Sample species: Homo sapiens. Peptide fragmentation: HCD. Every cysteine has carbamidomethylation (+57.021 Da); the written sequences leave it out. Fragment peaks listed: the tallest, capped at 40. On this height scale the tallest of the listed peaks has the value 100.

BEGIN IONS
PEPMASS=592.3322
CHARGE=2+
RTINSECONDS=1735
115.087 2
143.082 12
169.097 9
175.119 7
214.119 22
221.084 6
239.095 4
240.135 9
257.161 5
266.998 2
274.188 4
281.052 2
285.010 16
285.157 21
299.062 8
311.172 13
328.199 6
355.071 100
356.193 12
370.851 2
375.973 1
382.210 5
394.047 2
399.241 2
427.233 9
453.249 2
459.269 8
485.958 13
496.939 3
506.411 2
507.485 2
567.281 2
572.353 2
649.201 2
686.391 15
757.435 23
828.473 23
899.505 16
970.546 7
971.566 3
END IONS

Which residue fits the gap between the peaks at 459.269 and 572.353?
The gap equals 113.084 and corresponds to leucine or isoleucine (L/I), which has a residue mass of 113.084.

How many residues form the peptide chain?
13 residues.

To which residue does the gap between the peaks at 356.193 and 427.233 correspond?
The gap amounts to 71.040; the matching residue is alanine (A) at residue mass 71.037.

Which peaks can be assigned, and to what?
- 757.435: y7
- 828.473: y8
- 214.119: b3
- 285.157: b4
- 899.505: y9
- 686.391: y6
- 356.193: b5
- 143.082: b2
- 427.233: b6
- 459.269: y4
- 970.546: y10
- 175.119: y1
- 328.199: y3-NH3
- 257.161: y2-NH3
- 274.188: y2
- 115.087: a2
- 572.353: y5

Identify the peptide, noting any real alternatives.
AAAAAAANLNAVR (high)

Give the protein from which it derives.
Mitotic-spindle organizing protein 1 (MZT1, Q08AG7), residues 10 to 22.

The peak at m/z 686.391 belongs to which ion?
The ion y6 accounts for m/z 686.391: the last 6 residues (NLNAVR), charge 1+.

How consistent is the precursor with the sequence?
Error in ppm: +2.5 (calculated m/z 592.3307).